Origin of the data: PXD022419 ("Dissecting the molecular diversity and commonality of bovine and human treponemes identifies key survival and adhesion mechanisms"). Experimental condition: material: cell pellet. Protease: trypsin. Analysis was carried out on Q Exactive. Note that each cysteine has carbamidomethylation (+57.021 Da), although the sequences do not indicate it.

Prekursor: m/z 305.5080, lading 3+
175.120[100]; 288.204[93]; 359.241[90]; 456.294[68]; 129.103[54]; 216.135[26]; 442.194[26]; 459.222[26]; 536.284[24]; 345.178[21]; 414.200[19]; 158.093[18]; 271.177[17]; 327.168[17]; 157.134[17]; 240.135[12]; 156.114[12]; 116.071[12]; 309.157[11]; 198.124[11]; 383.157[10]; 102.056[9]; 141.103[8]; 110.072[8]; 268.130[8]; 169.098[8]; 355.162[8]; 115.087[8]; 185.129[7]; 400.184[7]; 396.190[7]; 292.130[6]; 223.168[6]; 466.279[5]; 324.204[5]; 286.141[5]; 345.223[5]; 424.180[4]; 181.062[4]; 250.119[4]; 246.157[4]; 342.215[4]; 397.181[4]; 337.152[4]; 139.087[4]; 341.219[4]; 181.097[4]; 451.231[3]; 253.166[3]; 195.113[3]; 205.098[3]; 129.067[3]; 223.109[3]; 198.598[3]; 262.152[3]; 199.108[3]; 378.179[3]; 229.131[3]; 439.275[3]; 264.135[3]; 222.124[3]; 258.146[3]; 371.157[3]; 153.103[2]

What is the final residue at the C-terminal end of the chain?
R (arginine).

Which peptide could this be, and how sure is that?
SKENPAIR
Confidence: 98%
Close rivals: -

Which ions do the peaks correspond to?
102.056: immonium E
141.103: internal-PA-CO
157.134: internal-AI-CO
158.093: y1-NH3
169.098: internal-PA
175.120: y1
185.129: internal-AI
198.124: b2-H2O
199.108: b2-NH3
216.135: b2
240.135: internal-KE-H2O
258.146: internal-KE
271.177: y2-NH3
288.204: y2
327.168: b3-H2O
342.215: y3-NH3
345.178: b3
359.241: y3
442.194: b4-NH3
456.294: y4
459.222: b4

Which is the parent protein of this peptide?
Pyruvate:ferredoxin (Flavodoxin) oxidoreductase (HMPREF9195_00206, A0AA87NRN2, Treponema medium), residues 766 to 773.

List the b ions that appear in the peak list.
b2, b3 and b4.